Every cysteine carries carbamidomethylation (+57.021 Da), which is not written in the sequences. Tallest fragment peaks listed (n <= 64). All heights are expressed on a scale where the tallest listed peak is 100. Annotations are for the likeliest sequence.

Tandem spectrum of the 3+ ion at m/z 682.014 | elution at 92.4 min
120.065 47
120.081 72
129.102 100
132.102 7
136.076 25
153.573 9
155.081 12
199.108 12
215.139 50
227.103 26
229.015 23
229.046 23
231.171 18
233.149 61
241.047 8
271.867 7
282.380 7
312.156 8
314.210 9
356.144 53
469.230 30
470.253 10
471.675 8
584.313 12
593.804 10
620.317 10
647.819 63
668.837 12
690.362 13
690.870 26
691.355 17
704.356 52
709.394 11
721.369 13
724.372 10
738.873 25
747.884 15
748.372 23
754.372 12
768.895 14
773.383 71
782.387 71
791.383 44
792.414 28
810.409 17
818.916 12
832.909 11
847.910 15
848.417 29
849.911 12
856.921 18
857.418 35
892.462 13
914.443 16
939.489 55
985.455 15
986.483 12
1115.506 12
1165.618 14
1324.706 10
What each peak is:
120.065: y(1) +T
233.149: y(2) +L
792.414: b(7)
939.489: b(8) +F
470.253: b(8) 2+
647.819: b(11) 2+ +PEE
704.356: b(12) 2+ +I
747.884: b(13) 2+ +S
791.383: b(14) 2+ +S
856.921: b(15) 2+ +M
215.139: y(2)-H2O
314.210: y(3)-H2O
738.873: b(13)-H2O 2+
782.387: b(14)-H2O 2+
847.910: b(15)-H2O 2+
848.417: b(15)-NH3 2+
199.108: internal PE-CO
227.103: internal PE
356.144: internal PEE
469.230: internal PEEI
120.081: imm. F
857.418: b(15) 2+ iso1
Call: KGETKTFFPEEISSMVLT, confident, 99%
Mods: none | Monoisotopic mass: 2043.0234 Da | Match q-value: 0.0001 | Protein: Heat shock-related 70 kDa protein 2 (HSPA2, P54652) | Location: 109-126 | Taxon: Homo sapiens | Measured neutral mass: 2043.020 Da

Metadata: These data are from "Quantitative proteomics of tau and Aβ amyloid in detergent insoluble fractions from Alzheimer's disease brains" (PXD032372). Material from Homo sapiens was analysed. The proteins underwent Lys-N digestion. MS2 spectra: HCD, acquired on Orbitrap Eclipse.